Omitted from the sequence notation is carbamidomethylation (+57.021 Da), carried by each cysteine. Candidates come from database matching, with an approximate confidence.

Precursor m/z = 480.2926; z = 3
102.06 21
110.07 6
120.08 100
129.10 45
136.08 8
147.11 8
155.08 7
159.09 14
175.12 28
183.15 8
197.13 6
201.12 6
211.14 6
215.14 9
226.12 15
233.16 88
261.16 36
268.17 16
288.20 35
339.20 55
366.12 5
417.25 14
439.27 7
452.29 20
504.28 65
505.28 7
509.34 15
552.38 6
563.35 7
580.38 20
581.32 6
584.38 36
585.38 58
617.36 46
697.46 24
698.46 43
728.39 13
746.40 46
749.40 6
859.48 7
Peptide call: KLPGIALELSELR
Probability: 0.99
PTMs: none | Monoisotopic mass: 1437.8555 Da | Cleavages seen: 8 of 12 | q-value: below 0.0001 | Protein match: Laminin subunit alpha-1 (LAMA1, P25391) | Residues: 1961-1973 | Order taken from the database: K1-I5
Identified fragments: immonium E (102.06) | y1 (175.12) | int. LPG (268.17) | y2 (288.20) | int. PGIA (339.20) | y3 (417.25) | int. PGIAL (452.29) | y4 (504.28) | b5 (509.34) | b6-NH3 (563.35) | b6 (580.38) | y5 (617.36) | y6-H2O (728.39) | y6 (746.40) | y7 (859.48)

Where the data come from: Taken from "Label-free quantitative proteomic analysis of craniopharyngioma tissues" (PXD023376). Source organism: Homo sapiens. The sample: material: tumor tissue; clinical group: adamantinomatous craniopharyngioma. The proteins underwent trypsin digestion. The instrument in this experiment was Q Exactive Plus; ions were fragmented by HCD.